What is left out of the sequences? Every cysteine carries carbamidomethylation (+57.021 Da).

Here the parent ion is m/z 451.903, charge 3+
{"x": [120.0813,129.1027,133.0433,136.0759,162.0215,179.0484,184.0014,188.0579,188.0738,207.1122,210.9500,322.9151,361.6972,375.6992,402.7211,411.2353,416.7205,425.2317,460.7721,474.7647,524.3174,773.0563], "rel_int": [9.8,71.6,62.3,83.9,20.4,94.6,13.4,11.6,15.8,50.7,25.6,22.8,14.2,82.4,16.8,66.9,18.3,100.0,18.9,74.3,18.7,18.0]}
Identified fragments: imm. C(cam) (133.04); y1 (179.05); b6²⁺ (375.70); b7-NH3²⁺ (416.72); b7²⁺ (425.23); b8²⁺ (474.76)
First choice: KIQDHQVVINC [0.90]
Explained intensity: 47%
Bonds covered: 4 of 10
Measured neutral mass: 1352.687 Da

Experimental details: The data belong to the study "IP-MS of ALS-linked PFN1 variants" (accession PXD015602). Source organism: Homo sapiens. Proteolysis: trypsin. Data were collected with HCD fragmentation on Q Exactive.